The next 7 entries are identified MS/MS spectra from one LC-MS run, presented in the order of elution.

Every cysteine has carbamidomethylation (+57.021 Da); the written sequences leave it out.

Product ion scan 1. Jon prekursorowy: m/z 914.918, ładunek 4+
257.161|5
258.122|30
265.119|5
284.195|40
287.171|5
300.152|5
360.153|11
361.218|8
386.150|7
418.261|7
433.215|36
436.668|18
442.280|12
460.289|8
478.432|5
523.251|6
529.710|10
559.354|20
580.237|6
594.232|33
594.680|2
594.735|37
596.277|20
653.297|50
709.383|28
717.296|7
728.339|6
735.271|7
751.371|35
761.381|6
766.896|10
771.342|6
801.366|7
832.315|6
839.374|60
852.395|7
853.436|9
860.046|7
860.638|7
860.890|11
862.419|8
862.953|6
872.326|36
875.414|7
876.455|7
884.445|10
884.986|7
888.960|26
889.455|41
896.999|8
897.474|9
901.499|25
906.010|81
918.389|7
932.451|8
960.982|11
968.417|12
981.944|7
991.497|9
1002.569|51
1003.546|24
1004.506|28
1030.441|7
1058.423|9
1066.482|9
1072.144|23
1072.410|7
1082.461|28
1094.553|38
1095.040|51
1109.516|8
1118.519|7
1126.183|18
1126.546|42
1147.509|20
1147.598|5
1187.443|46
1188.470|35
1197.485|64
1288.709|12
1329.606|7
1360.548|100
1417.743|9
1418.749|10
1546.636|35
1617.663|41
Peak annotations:
y(2)-NH3 257.161
int(GTK) 287.171
int(PFD) 360.153
y(3) 361.218
int(PQC) 386.150
y(4)-H2O 442.280
y(4) 460.289
y(5) 559.354
y(13)²⁺ 709.383
int(PQCSFD) 735.271
y(21)³⁺ 751.371
y(14)²⁺ 766.896
y(16)²⁺ 888.960
y(16)²⁺ M+1 889.455
y(8) 901.499
y(18)²⁺ 960.982
y(9) 1002.569
y(19)²⁺ 1004.506
b(9)-H2O 1072.410
y(21)²⁺ 1126.546
y(12) 1288.709
y(13) 1417.743
y(13) M+1 1418.749
ID: AFPQCSFDHWEPM(+15.99)SGSPFDEGTKTNEVVVSVR
Assignment confidence: probable

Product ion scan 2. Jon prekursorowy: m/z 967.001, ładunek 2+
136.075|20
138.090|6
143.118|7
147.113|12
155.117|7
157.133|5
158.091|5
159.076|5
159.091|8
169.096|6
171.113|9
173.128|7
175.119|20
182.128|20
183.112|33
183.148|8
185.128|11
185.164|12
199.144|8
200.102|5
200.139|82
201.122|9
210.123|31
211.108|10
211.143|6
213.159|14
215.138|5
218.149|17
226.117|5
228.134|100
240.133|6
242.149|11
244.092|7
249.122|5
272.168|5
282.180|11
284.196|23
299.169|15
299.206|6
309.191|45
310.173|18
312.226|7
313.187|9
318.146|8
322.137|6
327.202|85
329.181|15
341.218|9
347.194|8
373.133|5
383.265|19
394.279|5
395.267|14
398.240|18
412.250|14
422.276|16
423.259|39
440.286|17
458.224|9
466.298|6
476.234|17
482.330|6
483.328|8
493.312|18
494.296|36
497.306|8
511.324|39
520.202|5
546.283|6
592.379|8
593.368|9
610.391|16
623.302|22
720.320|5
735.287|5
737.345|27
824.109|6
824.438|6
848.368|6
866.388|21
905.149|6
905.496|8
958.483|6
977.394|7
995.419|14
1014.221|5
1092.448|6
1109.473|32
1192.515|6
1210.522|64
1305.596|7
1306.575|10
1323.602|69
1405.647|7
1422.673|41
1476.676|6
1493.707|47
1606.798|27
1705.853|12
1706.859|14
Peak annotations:
int(AV-CO) 143.118
y(1) 147.113
int(IA-CO) 157.133
int(AV) 171.113
int(IA) 185.128
int(VI-CO) 185.164
int(VV) 199.144
a(2) 200.139
y(2)-NH3 201.122
b(2)-H2O 210.123
b(2)-NH3 211.108
int(VI) 213.159
int(LT) 215.138
y(2) 218.149
b(2) 228.134
int(NE) 244.092
int(VIA) 284.196
a(3) 299.206
b(3)-H2O 309.191
b(3)-NH3 310.173
int(VVI) 312.226
b(3) 327.202
y(3)-H2O 329.181
y(3) 347.194
int(NEE) 373.133
int(VVIA) 383.265
b(4)-H2O 422.276
b(4)-NH3 423.259
b(4) 440.286
y(4)-H2O 458.224
y(4) 476.234
a(5) 483.328
b(5)-H2O 493.312
b(5)-NH3 494.296
b(5) 511.324
int(EENF) 520.202
b(6)-H2O 592.379
b(6)-NH3 593.368
b(6) 610.391
y(5) 623.302
y(6)-NH3 720.320
y(6) 737.345
y(7) 866.388
p-NH3²⁺ 958.483
y(9)-NH3 1092.448
y(9) 1109.473
y(10)-H2O 1192.515
y(10) 1210.522
y(11)-H2O 1305.596
y(11)-NH3 1306.575
y(11) 1323.602
y(12)-NH3 1405.647
y(12) 1422.673
y(13)-NH3 1476.676
y(13) 1493.707
y(14) 1606.798
y(15) 1705.853
y(15) M+1 1706.859
ID: QVVIAVLTNEENFEEAK
Assignment confidence: secure

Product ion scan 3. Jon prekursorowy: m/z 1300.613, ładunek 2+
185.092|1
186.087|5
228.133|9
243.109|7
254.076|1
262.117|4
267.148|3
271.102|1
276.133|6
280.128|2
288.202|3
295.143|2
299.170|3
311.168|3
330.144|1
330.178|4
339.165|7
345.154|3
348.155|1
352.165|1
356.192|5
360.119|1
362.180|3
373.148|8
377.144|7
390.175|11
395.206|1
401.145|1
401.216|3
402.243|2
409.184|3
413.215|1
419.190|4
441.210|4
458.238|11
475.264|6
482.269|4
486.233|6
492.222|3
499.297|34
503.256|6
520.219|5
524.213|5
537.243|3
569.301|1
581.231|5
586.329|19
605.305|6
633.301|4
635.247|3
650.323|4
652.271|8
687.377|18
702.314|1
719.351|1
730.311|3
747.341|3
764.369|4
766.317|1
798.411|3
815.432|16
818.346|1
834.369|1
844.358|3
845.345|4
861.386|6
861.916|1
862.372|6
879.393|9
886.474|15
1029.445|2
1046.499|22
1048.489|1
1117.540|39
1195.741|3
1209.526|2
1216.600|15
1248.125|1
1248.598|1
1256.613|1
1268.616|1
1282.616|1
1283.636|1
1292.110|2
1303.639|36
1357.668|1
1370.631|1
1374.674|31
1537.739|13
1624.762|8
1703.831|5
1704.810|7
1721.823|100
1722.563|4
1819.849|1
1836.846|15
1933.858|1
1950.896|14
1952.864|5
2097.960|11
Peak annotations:
int(PS) 185.092
int(NA) 186.087
b(2) 228.133
int(NAG) 243.109
int(FN) 262.117
int(FF-CO) 267.148
int(AGF) 276.133
y(2) 288.202
int(FF) 295.143
b(3) 299.170
int(PSY-H2O) 330.144
b(4)-NH3 339.165
int(PSY) 348.155
int(GFF) 352.165
b(4) 356.192
int(FND) 377.144
int(NAGF) 390.175
y(3) 402.243
int(FFN) 409.184
int(PSYA) 419.190
a(5) 475.264
y(4)-NH3 482.269
b(5)-NH3 486.233
y(4) 499.297
b(5) 503.256
int(FFND) 524.213
y(5)-NH3 569.301
y(5) 586.329
b(6)-NH3 633.301
b(6) 650.323
y(6) 687.377
b(7)-NH3 747.341
b(7) 764.369
y(7)-NH3 798.411
y(7) 815.432
b(8)-H2O 861.386
b(8)-NH3 862.372
b(8) 879.393
y(8) 886.474
y(9) 1046.499
y(10) 1117.540
b(11)-NH3 1209.526
y(11) 1216.600
y(12) 1303.639
y(13) 1374.674
y(14) 1537.739
y(15) 1624.762
y(16)-NH3 1704.810
y(16) 1721.823
y(17) 1836.846
y(18)-NH3 1933.858
y(18) 1950.896
y(19) 2097.960
ID: LNAGFFNDPSYASVACAQTSPNIR
Assignment confidence: secure

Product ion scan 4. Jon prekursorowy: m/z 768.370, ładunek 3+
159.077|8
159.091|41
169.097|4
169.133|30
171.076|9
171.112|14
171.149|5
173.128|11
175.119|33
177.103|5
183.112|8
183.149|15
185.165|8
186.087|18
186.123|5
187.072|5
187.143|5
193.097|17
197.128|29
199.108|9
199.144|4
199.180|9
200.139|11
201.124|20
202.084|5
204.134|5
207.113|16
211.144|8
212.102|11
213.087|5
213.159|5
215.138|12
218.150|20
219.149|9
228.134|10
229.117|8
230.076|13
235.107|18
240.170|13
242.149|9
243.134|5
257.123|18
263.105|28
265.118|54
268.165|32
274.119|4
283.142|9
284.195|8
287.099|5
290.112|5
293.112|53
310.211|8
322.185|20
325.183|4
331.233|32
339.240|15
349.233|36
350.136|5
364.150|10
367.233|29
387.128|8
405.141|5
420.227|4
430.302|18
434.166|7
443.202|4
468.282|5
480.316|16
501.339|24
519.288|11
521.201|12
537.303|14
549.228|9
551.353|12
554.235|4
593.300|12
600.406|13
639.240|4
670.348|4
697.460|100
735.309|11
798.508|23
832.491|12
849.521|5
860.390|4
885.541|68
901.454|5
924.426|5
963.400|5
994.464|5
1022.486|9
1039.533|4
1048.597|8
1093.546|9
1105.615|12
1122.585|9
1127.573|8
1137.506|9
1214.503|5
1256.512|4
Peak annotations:
Imm-W 159.091
int(PV-CO) 169.133
int(VA) 171.112
int(VL-CO) 185.165
int(GQ) 186.087
int(PV) 197.128
int(TP) 199.108
y(2)-H2O 200.139
y(2)-NH3 201.124
int(DN-CO) 202.084
int(SF-CO) 207.113
int(VL) 213.159
y(2) 218.150
int(DN) 230.076
int(SF) 235.107
int(AGQ) 257.123
int(FD) 263.105
a(2) 265.118
int(PVA) 268.165
int(WS) 274.119
int(AVL) 284.195
int(DNG) 287.099
b(2) 293.112
y(3) 331.233
y(7)²⁺ 349.233
int(SFD) 350.136
b(3) 364.150
int(PVAV) 367.233
y(4) 430.302
int(FDNG) 434.166
int(AGQW) 443.202
int(PVAVL) 480.316
y(5) 501.339
b(5) 549.228
int(PVAVLA) 551.353
y(6) 600.406
y(7) 697.460
b(6) 735.309
y(8) 798.508
y(9) 885.541
y(10) 1048.597
y(11) 1105.615
ID: YEAGQWSFDNGYSTPVAVLAK
Assignment confidence: secure

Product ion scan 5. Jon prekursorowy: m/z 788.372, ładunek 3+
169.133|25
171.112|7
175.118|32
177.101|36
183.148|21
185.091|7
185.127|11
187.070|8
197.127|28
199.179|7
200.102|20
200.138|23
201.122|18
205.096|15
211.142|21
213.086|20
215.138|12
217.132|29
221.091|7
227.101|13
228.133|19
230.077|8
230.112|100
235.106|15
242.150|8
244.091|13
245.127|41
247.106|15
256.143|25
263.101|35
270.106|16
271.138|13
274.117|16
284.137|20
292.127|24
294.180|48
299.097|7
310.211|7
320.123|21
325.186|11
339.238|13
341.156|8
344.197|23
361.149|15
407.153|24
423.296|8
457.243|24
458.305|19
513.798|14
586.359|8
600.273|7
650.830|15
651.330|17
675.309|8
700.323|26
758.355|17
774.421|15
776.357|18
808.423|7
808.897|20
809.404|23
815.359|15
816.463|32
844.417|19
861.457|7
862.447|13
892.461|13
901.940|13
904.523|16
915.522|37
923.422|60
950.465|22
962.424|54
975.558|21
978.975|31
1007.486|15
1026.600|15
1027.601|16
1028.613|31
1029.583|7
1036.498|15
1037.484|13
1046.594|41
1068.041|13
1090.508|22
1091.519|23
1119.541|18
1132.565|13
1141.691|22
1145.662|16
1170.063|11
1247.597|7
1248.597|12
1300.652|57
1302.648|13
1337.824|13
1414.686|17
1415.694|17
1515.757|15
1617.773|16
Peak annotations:
int(DGP) 270.106
b(3)-H2O 274.117
b(3) 292.127
y(2) 294.180
int(GFD) 320.123
int(NPL) 325.186
int(PLK) 339.238
b(4) 407.153
y(3) 457.243
int(PWTTN) 600.273
y(10)²⁺ 650.830
y(10)²⁺ M+1 651.330
y(5) 700.323
y(13)²⁺ 808.897
y(13)²⁺ M+1 809.404
y(6) 815.359
y(14)²⁺ 901.940
y(15)²⁺ 950.465
y(7) 962.424
y(16)²⁺ 978.975
y(17)²⁺ 1036.498
y(8) 1090.508
y(8) M+1 1091.519
y(10) 1300.652
y(11) 1414.686
y(11) M+1 1415.694
y(12) 1515.757
ID: SGFDGPWTTNPLKFDNEYFK
Assignment confidence: secure
Likely also present: GEPFVAAAQNLAFLK, 2+, precursor 788.43. Ions: b(2) 187.070, y(8) 904.523, y(9) 975.558, y(10) 1046.594, y(11) 1145.662

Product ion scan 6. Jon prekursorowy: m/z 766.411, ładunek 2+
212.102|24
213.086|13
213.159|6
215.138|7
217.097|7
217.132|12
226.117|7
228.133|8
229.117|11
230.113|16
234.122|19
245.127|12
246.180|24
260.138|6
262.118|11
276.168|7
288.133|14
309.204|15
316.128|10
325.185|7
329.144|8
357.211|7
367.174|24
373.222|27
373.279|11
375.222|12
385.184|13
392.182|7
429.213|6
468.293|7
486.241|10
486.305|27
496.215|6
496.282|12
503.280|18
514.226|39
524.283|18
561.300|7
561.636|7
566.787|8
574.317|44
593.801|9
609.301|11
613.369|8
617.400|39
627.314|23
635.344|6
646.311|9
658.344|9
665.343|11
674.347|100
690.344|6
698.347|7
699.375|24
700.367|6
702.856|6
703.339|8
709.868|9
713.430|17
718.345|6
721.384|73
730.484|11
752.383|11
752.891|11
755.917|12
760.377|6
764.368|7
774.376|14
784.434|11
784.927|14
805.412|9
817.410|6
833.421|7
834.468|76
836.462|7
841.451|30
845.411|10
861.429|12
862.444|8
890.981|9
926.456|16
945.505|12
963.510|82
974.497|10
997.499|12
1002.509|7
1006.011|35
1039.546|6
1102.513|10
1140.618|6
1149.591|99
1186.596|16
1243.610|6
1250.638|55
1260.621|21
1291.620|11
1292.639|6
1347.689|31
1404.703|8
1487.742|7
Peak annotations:
int(EV) 229.117
y(2) 246.180
int(TW-CO) 260.138
int(TW) 288.133
int(WE) 316.128
int(AQE) 329.144
y(3)-H2O 357.211
int(PTW-H2O) 367.174
y(3) 375.222
int(PTW) 385.184
int(WEL) 429.213
y(4) 503.280
int(PTWE) 514.226
y(9)-NH3²⁺ 566.787
y(5) 574.317
int(PTWEL) 627.314
y(11)-H2O²⁺ 665.343
y(11)²⁺ 674.347
b(6) 698.347
y(12)²⁺ 709.868
y(6) 721.384
int(PTWELF) 774.376
y(7) 834.468
y(8)-H2O 945.505
y(8) 963.510
y(9) 1149.591
y(10) 1250.638
y(11) 1347.689
ID: LAPTWELFAQEVK
Assignment confidence: secure

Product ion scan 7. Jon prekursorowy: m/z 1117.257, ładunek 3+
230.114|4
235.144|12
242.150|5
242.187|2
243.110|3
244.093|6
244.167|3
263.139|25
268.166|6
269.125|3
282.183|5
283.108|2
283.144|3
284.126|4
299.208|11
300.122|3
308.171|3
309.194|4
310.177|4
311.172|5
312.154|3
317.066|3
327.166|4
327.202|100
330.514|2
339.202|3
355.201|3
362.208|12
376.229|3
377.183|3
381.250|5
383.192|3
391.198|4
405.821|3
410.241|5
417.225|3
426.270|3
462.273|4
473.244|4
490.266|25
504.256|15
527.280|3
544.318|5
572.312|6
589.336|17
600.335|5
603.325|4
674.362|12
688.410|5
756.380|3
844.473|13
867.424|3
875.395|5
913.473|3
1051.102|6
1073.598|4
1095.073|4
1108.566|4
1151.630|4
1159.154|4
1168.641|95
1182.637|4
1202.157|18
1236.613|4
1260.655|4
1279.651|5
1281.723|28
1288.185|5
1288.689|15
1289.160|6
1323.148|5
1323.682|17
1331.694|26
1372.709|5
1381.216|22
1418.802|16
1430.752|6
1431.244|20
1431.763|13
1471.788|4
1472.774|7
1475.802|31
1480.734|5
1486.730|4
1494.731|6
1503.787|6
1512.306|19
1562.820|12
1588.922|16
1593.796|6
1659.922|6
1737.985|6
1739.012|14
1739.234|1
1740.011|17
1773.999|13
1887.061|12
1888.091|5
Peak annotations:
int(VY-CO) 235.144
int(ALG) 242.150
int(NGA) 243.110
int(EN) 244.093
int(VY) 263.139
a(3) 299.208
int(LGH) 308.171
b(3)-H2O 309.194
b(3)-NH3 310.177
b(3) 327.202
int(VYV) 362.208
int(LVY) 376.229
y(4) 417.225
a(4) 462.273
b(4)-NH3 473.244
b(4) 490.266
y(5) 504.256
b(5)-NH3 572.312
b(5) 589.336
y(6) 603.325
y(7) 674.362
b(6) 688.410
y(9) 844.473
y(12)-NH3 1151.630
y(12) 1168.641
y(24)²⁺ 1202.157
y(26)-NH3²⁺ 1279.651
y(13) 1281.723
y(26)²⁺ 1288.185
y(27)-NH3²⁺ 1323.148
y(27)²⁺ 1331.694
y(28)-NH3²⁺ 1372.709
y(28)²⁺ 1381.216
y(14) 1418.802
y(29)²⁺ 1430.752
y(29)²⁺ M+1 1431.244
y(15) 1475.802
y(30)-NH3²⁺ 1503.787
y(30)²⁺ 1512.306
y(16) 1588.922
y(17) 1659.922
y(18) 1773.999
y(19) 1887.061
ID: NLVYVVSGDSSENVLNALGHLPNLGLAVSNGAR
Assignment confidence: secure

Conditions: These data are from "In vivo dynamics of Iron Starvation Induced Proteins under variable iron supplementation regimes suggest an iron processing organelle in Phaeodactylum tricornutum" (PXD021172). The sample was sourced from Phaeodactylum tricornutum. The sample: material: cells. enzyme=trypsin. Data were collected on Q Exactive Plus.